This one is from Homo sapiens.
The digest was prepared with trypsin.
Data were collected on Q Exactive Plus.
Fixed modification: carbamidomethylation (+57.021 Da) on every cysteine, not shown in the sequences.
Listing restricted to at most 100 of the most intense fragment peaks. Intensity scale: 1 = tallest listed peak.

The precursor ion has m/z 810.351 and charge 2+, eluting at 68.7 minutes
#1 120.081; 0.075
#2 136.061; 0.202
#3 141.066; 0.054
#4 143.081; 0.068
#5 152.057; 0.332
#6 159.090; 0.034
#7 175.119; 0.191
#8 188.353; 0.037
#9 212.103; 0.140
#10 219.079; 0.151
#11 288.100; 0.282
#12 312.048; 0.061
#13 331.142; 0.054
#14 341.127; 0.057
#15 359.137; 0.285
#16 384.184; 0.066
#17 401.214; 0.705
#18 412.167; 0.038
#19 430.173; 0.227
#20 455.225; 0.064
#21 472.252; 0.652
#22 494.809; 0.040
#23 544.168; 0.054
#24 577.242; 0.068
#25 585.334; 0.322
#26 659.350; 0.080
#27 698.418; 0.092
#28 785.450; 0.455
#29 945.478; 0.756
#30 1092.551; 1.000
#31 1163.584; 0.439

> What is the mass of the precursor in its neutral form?
Multiplying (m/z − 1.00728) by 2 gives a neutral mass of 1618.687 Da.

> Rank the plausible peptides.
* SMS(ph)AAFCSLLAPER (95%)

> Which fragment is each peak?
1092.551 = y9, 945.478 = y8, 401.214 = y3, 472.252 = y4, 785.450 = y7, 1163.584 = y10, 585.334 = y5, 359.137 = b4-H3PO4, 288.100 = b3-H3PO4, 430.173 = b5-H3PO4, 175.119 = y1, 219.079 = b2, 698.418 = y6, 120.081 = Imm-F, 577.242 = b6-H3PO4, 143.081 = int(AA), 384.184 = y3-NH3, 455.225 = y4-NH3

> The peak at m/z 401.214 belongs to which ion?
m/z 401.214 = y3; the last 3 residues (PER), charge 1+.